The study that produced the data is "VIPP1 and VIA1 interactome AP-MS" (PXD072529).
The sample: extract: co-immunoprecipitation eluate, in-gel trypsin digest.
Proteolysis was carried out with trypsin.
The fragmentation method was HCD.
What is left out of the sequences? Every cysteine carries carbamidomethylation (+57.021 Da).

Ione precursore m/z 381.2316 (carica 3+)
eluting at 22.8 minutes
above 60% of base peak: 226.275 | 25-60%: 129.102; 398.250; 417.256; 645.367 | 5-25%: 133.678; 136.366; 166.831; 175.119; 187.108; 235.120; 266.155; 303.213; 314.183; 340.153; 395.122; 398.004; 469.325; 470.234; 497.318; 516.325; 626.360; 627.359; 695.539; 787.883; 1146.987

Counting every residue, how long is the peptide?
10 residues long.

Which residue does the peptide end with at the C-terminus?
Arginine, i.e. R.

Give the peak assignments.
y(1)+ (175.119) | y(2)+ (303.213) | y(5)-H2O++ (314.183) | b(4)+ (398.250) | y(3)+ (417.256) | a(5)+ (469.325) | b(5)+ (497.318) | y(4)+ (516.325) | b(6)+ (626.360) | y(5)-H2O+ (627.359) | y(5)+ (645.367)

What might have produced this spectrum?
RAIGVEVNKR
Confidence in the match: 99%

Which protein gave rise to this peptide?
Ribosomal protein L21 (CHLRE_06g278135v5, A0A2K3DNY1, Chlamydomonas reinhardtii), residues 70 to 79.

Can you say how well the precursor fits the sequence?
Theoretical m/z 381.2315; mass error +0.2 ppm.